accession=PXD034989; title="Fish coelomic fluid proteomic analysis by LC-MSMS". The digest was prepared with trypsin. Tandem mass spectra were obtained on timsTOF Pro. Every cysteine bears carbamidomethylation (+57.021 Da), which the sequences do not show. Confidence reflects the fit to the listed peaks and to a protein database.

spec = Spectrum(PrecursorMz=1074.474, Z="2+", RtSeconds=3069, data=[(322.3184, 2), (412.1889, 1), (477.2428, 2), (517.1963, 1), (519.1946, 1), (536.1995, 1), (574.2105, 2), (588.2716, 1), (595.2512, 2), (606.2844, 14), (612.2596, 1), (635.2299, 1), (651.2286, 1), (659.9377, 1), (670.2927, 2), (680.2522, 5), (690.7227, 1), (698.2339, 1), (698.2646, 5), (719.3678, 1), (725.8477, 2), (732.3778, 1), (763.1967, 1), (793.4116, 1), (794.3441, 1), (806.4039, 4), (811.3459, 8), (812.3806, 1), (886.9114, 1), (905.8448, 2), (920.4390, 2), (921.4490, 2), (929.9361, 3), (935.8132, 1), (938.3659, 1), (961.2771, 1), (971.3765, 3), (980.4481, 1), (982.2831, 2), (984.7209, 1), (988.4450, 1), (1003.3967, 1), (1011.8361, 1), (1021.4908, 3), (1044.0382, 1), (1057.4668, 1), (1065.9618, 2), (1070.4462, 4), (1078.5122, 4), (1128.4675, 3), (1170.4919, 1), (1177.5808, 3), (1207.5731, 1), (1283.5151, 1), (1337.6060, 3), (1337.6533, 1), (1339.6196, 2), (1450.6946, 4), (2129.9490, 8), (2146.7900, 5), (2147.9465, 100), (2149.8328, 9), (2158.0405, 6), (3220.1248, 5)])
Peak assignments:
606.28 → y6
719.37 → y7 +I
806.40 → y8 +S
920.44 → y9 +N
1021.49 → y10 +T
1078.51 → y11 +G
1177.58 → y12 +V
1337.61 → y13 +C
1450.69 → y14 +L
725.85 → y14(2+)
929.94 → y18(2+)
698.26 → b7
811.35 → b8 +L
971.38 → b9 +C
1070.45 → b10 +V
588.27 → y6-18
680.25 → b7-18
1065.96 → precursor-17(2+)
2147.95 → precursor
921.45 → y9+i
Peptide matches:
1) SSDSGTYLCVGTNSIGSSEAR - 0.99
Modified residues: only the fixed ones; Elemental formula: C85H138N26O37S; Calculated monoisotopic mass: 2146.9437 Da; Matched intensity: 67%; Bond coverage: 10 of 20; Residues the ladder does not order: S1-D3, S4-Y7, G16-R21